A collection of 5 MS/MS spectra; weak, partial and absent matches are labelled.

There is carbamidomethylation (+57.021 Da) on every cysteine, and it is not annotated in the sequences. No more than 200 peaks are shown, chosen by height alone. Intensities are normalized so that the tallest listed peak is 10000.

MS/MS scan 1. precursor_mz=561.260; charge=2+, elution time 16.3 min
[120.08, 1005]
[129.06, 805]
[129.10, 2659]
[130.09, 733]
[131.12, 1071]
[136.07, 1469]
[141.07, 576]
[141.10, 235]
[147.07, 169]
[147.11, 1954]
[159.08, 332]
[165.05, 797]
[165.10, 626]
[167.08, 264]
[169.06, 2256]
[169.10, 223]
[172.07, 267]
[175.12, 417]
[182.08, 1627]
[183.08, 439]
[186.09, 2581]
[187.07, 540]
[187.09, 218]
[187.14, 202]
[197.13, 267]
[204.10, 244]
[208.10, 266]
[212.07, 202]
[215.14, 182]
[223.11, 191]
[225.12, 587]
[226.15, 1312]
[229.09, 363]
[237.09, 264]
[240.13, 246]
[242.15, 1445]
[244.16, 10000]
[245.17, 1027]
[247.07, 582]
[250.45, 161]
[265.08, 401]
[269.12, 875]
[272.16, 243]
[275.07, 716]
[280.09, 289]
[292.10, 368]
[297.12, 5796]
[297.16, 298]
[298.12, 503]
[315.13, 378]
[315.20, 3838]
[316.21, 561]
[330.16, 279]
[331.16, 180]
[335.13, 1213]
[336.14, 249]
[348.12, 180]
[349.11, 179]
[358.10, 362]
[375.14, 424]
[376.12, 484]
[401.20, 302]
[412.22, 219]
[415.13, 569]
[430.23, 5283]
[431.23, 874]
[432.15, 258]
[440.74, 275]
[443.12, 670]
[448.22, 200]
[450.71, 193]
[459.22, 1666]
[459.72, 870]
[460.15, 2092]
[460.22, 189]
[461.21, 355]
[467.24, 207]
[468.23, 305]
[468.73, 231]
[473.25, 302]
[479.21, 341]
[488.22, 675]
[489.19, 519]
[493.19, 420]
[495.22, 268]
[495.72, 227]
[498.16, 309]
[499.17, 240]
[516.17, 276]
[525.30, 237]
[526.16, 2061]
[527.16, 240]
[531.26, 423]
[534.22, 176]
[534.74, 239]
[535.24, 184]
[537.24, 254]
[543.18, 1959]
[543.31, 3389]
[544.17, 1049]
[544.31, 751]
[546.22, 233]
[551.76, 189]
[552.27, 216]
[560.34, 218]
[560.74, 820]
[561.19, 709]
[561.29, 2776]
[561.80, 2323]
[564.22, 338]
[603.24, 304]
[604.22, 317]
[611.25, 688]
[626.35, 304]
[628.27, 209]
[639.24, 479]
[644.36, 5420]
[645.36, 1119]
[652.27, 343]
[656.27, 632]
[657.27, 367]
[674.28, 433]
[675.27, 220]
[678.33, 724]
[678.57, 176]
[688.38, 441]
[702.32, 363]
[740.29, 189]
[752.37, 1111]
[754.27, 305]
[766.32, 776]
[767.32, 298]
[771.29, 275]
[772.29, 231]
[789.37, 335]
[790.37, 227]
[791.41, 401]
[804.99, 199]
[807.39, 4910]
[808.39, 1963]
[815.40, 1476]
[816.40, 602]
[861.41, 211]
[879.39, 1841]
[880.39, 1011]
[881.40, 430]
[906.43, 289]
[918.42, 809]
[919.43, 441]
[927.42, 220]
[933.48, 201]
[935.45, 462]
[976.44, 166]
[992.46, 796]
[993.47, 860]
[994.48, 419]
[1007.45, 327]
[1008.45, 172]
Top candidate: EGQM[Dioxidation]TIDAPK
Estimated probability: 90%
Peak assignments: 129.10 y1-H2O, 130.09 y1-NH3, 141.10 int AP-CO, 147.11 y1, 159.08 a2, 169.06 b2-H2O, 169.10 int AP, 186.09 int GQ, 187.07 b2, 187.09 int GQ iso1, 187.14 int TI-CO, 197.13 int TI-H2O, 215.14 int TI, 226.15 y2-H2O, 237.09 int M[Dioxidation]T-CO, 244.16 y2, 245.17 y2 iso1, 247.07 int M[Dioxidation]T-H2O, 265.08 int M[Dioxidation]T, 272.16 y5²⁺, 292.10 int QM[Dioxidation], 297.12 b3-H2O, 298.12 b3-H2O iso1, 315.13 b3, 315.20 y3, 316.21 y3 iso1, 330.16 int TID, 349.11 int GQM[Dioxidation], 401.20 int TIDA, 412.22 y4-H2O, 430.23 y4, 431.23 y4 iso1, 459.22 y8-H2O²⁺, 459.72 y8-H2O²⁺ iso1, 460.15 b4-H2O, 460.22 y8-H2O²⁺ iso2, 468.23 y8²⁺, 468.73 y8²⁺ iso1, 488.22 y9-NH3²⁺, 493.19 int M[Dioxidation]TID, 525.30 y5-H2O, 543.31 y5, 544.31 y5 iso1, 626.35 y6-H2O, 644.36 y6, 645.36 y6 iso1, 674.28 b6-H2O, 789.37 y7-H2O, 790.37 y7-H2O iso1, 807.39 y7, 808.39 y7 iso1, 918.42 y8-NH3, 919.43 y8-NH3 iso1, 935.45 y8, 992.46 y9, 993.47 y9 iso1, 994.48 y9 iso2

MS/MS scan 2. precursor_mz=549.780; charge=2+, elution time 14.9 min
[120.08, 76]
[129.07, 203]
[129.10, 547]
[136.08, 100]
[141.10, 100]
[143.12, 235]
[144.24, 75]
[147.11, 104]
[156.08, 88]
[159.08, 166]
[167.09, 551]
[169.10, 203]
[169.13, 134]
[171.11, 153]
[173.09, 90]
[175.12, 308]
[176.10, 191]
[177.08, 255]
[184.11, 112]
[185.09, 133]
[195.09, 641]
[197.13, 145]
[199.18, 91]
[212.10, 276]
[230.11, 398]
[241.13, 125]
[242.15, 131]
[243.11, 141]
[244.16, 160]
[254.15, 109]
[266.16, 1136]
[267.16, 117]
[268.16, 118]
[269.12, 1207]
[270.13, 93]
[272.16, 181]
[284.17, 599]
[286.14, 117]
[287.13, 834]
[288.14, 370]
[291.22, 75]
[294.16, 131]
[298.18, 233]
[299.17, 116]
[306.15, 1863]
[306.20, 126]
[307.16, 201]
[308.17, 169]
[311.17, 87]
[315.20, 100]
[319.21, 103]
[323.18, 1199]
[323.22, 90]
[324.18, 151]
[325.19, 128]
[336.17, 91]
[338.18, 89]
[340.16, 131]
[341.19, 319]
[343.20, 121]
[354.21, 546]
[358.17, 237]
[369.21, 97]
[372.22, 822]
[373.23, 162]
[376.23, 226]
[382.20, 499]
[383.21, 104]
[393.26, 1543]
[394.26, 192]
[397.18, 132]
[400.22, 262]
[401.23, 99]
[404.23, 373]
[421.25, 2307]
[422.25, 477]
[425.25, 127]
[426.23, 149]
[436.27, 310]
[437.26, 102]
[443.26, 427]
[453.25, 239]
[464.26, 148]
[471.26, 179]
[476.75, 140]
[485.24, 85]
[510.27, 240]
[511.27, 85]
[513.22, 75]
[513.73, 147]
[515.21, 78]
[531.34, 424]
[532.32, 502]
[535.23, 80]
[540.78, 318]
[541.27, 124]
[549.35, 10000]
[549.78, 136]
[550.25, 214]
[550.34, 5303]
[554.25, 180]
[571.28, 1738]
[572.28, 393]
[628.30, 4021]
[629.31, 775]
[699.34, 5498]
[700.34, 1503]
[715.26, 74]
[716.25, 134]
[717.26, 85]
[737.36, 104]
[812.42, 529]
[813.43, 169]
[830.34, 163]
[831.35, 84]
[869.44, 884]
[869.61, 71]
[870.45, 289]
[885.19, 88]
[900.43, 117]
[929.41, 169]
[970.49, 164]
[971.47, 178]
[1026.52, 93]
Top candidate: GATGIAGPP[Oxidation]GER
Estimated probability: 70%
Not ruled out: something unlisted, probability 30%
Peak assignments: 129.07 b2, 143.12 int GI-CO, 159.08 int TG, 171.11 int GI, 173.09 int AT, 175.12 y1, 212.10 b3-H2O, 230.11 b3, 242.15 int GIA, 254.15 int TGI-H2O, 269.12 b4-H2O, 270.13 b4-H2O iso1, 272.16 int TGI, 287.13 b4, 343.20 int ATGI, 372.22 a5, 382.20 b5-H2O, 400.22 b5, 401.23 b5 iso1, 443.26 a6, 453.25 b6-H2O, 471.26 b6, 476.75 y10-H2O²⁺, 510.27 b7-H2O, 511.27 b7-H2O iso1, 540.78 precursor-H2O²⁺, 541.27 precursor-H2O²⁺ iso1, 549.78 precursor²⁺, 554.25 y5-NH3, 571.28 y5, 572.28 y5 iso1, 628.30 y6, 629.31 y6 iso1, 699.34 y7, 700.34 y7 iso1, 812.42 y8, 869.44 y9, 870.45 y9 iso1, 970.49 y10

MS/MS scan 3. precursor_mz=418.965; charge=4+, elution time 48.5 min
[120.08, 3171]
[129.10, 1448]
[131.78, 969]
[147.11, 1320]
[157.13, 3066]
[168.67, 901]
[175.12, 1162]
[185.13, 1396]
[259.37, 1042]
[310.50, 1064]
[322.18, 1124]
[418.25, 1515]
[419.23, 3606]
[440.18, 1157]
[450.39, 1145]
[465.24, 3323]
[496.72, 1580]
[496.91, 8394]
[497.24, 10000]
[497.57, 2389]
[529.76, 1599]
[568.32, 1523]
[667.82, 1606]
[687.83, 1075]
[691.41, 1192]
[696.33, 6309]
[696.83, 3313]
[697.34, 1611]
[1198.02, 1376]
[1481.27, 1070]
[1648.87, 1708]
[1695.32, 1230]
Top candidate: IAPGFEEPLIPQAPR + a calcium ion in place of two protons (+37.947 Da) (site open)
Estimated probability: 40%
Not ruled out: something unlisted, probability 60%
Peak assignments: 120.08 F immonium, 157.13 a2, 175.12 y1, 185.13 b2, 529.76 y9²⁺, 568.32 y5, 667.82 y11²⁺, 696.33 y12²⁺, 696.83 y12²⁺ iso1, 697.34 y12²⁺ iso2

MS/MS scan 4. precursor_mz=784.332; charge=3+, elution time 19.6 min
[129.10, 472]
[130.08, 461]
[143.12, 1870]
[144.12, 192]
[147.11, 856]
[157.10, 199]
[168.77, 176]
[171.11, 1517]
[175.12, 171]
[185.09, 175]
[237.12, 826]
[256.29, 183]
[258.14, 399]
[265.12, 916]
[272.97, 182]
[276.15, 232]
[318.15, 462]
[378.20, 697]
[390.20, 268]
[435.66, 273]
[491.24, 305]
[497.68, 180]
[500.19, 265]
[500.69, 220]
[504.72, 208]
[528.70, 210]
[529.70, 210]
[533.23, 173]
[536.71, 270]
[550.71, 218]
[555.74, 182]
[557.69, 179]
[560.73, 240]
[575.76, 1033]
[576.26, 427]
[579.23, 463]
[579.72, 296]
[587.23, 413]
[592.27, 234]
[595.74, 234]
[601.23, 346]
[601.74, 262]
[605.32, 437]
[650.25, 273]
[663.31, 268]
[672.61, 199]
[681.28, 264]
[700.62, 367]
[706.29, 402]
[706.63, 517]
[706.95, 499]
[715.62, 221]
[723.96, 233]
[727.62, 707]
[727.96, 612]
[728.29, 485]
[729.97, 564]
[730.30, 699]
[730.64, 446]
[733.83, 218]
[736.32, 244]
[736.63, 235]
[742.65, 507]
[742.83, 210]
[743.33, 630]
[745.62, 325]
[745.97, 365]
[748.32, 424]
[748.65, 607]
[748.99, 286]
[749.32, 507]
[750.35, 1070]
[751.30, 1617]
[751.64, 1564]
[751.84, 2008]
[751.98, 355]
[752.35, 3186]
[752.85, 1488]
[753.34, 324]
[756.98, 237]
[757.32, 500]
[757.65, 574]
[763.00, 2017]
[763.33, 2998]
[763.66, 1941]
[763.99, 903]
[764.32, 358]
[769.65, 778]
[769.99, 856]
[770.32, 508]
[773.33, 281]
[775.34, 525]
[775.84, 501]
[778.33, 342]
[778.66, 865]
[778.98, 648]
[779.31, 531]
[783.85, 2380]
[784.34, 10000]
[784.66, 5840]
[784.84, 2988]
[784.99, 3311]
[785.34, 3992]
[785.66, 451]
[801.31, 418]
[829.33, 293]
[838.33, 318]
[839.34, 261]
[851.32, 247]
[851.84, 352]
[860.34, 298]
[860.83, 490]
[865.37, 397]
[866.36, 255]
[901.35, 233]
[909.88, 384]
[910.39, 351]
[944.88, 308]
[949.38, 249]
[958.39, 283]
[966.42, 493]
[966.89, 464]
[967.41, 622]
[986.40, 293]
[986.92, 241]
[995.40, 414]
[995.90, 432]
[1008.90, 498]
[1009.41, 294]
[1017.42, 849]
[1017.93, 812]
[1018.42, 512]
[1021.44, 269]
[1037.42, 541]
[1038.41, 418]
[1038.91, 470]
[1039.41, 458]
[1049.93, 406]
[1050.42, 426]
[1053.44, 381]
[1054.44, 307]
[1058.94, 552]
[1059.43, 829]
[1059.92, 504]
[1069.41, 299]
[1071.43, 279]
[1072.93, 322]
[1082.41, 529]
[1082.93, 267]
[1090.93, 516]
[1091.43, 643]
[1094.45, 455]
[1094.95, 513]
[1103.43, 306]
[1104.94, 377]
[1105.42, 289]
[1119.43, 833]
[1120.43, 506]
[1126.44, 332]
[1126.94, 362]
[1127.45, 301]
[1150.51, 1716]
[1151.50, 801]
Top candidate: VAM[Oxidation]TNVAEETTPSTDSATTNEK and a calcium ion in place of two protons (+37.947 Da), position not fixed by the fragments
Estimated probability: 90%
Peak assignments: 129.10 y1-H2O, 130.08 y1-NH3, 143.12 a2, 144.12 a2 iso1, 147.11 y1, 171.11 b2, 237.12 y4-H2O²⁺, 258.14 y2-H2O, 276.15 y2, 318.15 b3, 390.20 y3, 491.24 y4, 533.23 b5, 575.76 y11²⁺, 576.26 y11²⁺ iso1, 727.62 y20³⁺, 727.96 y20³⁺ iso1, 750.35 y7, 751.30 y21³⁺, 751.64 y21³⁺ iso1, 763.00 precursor-CH4SO³⁺, 763.33 precursor-CH4SO³⁺ iso1, 763.66 precursor-CH4SO³⁺ iso2, 763.99 precursor-CH4SO³⁺ iso3, 778.33 precursor-H2O³⁺, 778.66 precursor-NH3³⁺, 851.84 y16-NH3²⁺, 860.34 y16²⁺, 909.88 y17²⁺, 958.39 y18-NH3²⁺, 966.42 y9, 966.89 y18²⁺, 1008.90 y19-NH3²⁺, 1009.41 y19-NH3²⁺ iso1, 1017.42 y19²⁺, 1017.93 y19²⁺ iso1, 1058.94 y20-CH4SO²⁺, 1059.43 y20-CH4SO²⁺ iso1, 1082.41 b10-H2O, 1090.93 y20²⁺, 1091.43 y20²⁺ iso1, 1150.51 y11

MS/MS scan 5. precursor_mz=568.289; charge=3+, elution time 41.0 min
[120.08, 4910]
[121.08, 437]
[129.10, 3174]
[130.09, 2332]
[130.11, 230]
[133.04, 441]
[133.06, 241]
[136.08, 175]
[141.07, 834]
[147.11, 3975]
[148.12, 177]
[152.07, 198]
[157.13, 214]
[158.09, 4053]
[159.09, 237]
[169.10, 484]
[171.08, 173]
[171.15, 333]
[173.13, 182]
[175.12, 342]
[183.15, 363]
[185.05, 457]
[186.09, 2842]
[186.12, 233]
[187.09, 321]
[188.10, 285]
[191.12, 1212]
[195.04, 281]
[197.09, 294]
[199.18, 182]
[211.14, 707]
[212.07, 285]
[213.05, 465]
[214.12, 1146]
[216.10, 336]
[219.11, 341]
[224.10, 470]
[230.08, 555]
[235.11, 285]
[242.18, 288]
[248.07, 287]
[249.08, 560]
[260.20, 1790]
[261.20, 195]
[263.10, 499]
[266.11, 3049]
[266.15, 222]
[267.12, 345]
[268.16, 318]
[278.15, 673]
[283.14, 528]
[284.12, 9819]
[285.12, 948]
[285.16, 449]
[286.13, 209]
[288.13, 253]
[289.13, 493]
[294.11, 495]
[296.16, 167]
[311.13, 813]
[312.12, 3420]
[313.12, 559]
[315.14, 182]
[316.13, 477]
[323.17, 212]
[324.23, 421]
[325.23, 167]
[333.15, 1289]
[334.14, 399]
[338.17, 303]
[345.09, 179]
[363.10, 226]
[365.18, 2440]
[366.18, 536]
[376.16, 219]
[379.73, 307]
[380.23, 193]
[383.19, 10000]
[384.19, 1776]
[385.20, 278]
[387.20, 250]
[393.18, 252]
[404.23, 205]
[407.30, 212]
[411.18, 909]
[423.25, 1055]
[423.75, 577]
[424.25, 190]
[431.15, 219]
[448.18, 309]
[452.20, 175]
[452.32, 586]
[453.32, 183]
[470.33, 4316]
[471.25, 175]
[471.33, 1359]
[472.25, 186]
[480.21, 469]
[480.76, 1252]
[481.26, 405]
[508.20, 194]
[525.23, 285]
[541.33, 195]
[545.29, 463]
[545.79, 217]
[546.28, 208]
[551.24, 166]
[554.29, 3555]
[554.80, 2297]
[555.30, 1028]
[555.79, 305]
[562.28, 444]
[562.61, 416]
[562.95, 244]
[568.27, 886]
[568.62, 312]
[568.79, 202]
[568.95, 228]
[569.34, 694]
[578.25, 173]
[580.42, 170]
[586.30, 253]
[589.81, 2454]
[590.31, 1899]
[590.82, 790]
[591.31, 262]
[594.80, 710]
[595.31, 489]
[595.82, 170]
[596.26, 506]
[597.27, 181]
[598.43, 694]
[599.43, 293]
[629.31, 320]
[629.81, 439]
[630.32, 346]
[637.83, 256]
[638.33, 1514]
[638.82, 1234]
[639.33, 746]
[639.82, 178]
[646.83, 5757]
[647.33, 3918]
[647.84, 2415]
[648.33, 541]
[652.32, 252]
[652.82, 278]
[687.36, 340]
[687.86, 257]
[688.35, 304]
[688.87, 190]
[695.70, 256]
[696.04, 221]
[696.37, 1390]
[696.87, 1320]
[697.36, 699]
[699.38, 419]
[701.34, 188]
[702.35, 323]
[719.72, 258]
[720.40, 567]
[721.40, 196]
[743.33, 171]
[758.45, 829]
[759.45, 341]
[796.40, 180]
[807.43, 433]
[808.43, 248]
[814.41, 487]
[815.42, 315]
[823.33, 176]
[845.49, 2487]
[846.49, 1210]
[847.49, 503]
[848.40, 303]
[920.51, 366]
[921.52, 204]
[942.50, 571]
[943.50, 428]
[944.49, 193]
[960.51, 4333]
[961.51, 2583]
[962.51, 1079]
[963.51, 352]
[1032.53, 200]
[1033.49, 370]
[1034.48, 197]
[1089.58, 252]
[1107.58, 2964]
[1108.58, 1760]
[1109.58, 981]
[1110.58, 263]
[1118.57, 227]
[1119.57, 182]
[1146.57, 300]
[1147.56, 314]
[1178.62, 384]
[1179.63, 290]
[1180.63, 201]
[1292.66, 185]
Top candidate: DN[Ammonia-loss]VVNAFDSCKPLLK
Estimated probability: 55%
Not ruled out: something unlisted, probability 45%
Peak assignments: 120.08 F immonium, 121.08 F immonium iso1, 129.10 y1-H2O, 130.09 y1-NH3, 130.11 y1-H2O iso1, 133.04 C(cam) immonium, 147.11 y1, 148.12 y1 iso1, 158.09 int NA-CO, 159.09 int NA-CO iso1, 169.10 int N[Ammonia-loss]V-CO, 183.15 int PL-CO, 185.05 a2, 186.09 int NA, 186.12 int VN-CO, 187.09 int NA iso1, 191.12 int AF-CO, 195.04 b2-H2O, 197.09 int N[Ammonia-loss]V, 211.14 int PL, 213.05 b2, 214.12 int VN, 219.11 int AF, 235.11 int FD-CO, 242.18 y2-H2O, 248.07 int SC, 260.20 y2, 261.20 y2 iso1, 263.10 int FD, 284.12 a3, 285.16 int VNA, 289.13 int CK, 294.11 b3-H2O, 296.16 int N[Ammonia-loss]VV, 312.12 b3, 324.23 int PLL, 325.23 int PLL iso1, 333.15 int NAF, 345.09 int DSC-H2O, 363.10 int DSC, 376.16 int SCK, 379.73 y6²⁺, 380.23 y6²⁺ iso1, 383.19 a4, 384.19 a4 iso1, 385.20 a4 iso2, 393.18 b4-H2O, 411.18 b4, 423.25 y7²⁺, 423.75 y7²⁺ iso1, 424.25 y7²⁺ iso2, 448.18 int NAFD, 452.32 y4-H2O, 453.32 y4-H2O iso1, 470.33 y4, 471.33 y4 iso1, 472.25 y8-NH3²⁺, 480.76 y8²⁺, 481.26 y8²⁺ iso1, 508.20 b5-NH3, 525.23 b5, 545.29 y9-H2O²⁺, 545.79 y9-H2O²⁺ iso1, 554.29 y9²⁺, 554.80 y9²⁺ iso1, 555.30 y9²⁺ iso2, 562.28 precursor-H2O³⁺, 562.61 precursor-H2O³⁺ iso1, 562.95 precursor-H2O³⁺ iso2, 568.27 a6, 578.25 b6-H2O, 589.81 y10²⁺, 590.31 y10²⁺ iso1, 590.82 y10²⁺ iso2, 596.26 b6, 597.27 b6 iso1, 598.43 y5, 599.43 y5 iso1, 637.83 y11-H2O²⁺, 638.33 y11-NH3²⁺, 638.82 y11-NH3²⁺ iso1, 639.33 y11-NH3²⁺ iso2, 646.83 y11²⁺, 647.33 y11²⁺ iso1, 647.84 y11²⁺ iso2, 687.36 y12-H2O²⁺, 687.86 y12-H2O²⁺ iso1, 696.37 y12²⁺, 696.87 y12²⁺ iso1, 697.36 y12²⁺ iso2, 743.33 b7, 758.45 y6, 759.45 y6 iso1, 845.49 y7, 846.49 y7 iso1, 847.49 y7 iso2, 942.50 y8-H2O, 943.50 y8-H2O iso1, 960.51 y8, 1089.58 y9-H2O, 1107.58 y9, 1108.58 y9 iso1, 1109.58 y9 iso2, 1110.58 y9 iso3, 1178.62 y10, 1179.63 y10 iso1, 1180.63 y10 iso2, 1292.66 y11

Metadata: Sample organism: Caenorhabditis elegans. Sample conditions: material: embryos; treatment: heat stress (26 °C); extract: GFP-Trap immunoprecipitation. Enzyme: trypsin. Run on Orbitrap Exploris 480, fragmented with HCD.